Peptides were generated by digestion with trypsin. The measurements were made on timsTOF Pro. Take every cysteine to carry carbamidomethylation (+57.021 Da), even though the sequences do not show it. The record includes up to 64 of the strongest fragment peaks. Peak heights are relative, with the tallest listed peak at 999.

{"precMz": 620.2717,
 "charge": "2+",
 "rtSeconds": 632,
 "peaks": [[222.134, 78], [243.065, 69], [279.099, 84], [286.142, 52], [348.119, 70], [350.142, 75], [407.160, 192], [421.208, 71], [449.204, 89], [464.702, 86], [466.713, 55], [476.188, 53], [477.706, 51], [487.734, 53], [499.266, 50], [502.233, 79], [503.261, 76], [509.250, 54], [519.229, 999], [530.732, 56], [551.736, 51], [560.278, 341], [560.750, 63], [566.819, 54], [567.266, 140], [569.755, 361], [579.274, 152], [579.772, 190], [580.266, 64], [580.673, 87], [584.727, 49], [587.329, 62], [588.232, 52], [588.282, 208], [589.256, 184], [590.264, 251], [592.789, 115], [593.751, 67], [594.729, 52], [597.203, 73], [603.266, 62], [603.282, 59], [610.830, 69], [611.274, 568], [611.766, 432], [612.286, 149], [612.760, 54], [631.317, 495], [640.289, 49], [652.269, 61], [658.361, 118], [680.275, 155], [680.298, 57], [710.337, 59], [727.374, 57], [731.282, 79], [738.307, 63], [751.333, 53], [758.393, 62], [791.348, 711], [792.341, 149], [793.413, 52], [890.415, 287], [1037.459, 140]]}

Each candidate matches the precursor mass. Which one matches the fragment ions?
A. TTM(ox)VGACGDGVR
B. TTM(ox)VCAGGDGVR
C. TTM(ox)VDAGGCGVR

It's B: TTM(ox)VCAGGDGVR.

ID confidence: 0.90
Ions assigned: b3-CH4SO 286.142, b3 350.142, b4 449.204, y5 503.261, y10^2 519.229, y6 560.278, y11-H2O^2 560.750, y11^2 569.755, precursor-CH4SO^2 588.282, precursor-H2O^2 611.274, precursor-NH3^2 611.766, y7 631.317, b6 680.275, y8 791.348, y9 890.415, y10 1037.459